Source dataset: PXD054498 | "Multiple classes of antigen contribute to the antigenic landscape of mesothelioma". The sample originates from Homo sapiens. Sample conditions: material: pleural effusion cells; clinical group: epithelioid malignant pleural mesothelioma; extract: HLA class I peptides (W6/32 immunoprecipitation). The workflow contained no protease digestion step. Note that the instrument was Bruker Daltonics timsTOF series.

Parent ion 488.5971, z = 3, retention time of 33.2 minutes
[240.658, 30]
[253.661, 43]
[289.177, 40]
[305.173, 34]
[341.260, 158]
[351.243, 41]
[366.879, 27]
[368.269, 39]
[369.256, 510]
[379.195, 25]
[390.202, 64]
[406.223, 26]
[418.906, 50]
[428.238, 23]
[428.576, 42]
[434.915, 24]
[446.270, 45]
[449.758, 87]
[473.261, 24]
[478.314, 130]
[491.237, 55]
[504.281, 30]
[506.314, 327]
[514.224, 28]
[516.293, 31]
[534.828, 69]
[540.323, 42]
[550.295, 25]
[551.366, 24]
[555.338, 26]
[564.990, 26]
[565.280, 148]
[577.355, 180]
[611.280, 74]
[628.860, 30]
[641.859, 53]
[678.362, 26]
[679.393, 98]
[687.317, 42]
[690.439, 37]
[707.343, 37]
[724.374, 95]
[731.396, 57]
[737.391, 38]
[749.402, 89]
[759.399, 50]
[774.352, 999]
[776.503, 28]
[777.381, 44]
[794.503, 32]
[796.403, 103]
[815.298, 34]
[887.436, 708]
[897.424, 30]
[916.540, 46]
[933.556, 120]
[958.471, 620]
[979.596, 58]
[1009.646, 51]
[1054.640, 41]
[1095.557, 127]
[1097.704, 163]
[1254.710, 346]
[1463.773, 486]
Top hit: RVLHAISRYWY
Confidence in the match: confident
Mods: none
Molecular formula: C70H102N20O15
Share of listed intensity explained: 64%
Protein's organism: Homo sapiens
Observed mass: 1462.769 Da
Residues the ladder does not order: R1-L3, Y9-W10
Ions assigned: {"y4": 687.317, "y5": 774.352, "y6": 887.436, "y7": 958.471, "y8": 1095.557, "b3": 369.256, "b4": 506.314, "b4(2+)": 253.661, "b5": 577.355, "b5(2+)": 289.177, "b6": 690.439, "b8": 933.556, "b10(2+)": 641.859, "b3-H2O": 351.243, "b8-NH3": 916.540, "a3": 341.260, "a4": 478.314, "precursor": 1463.773}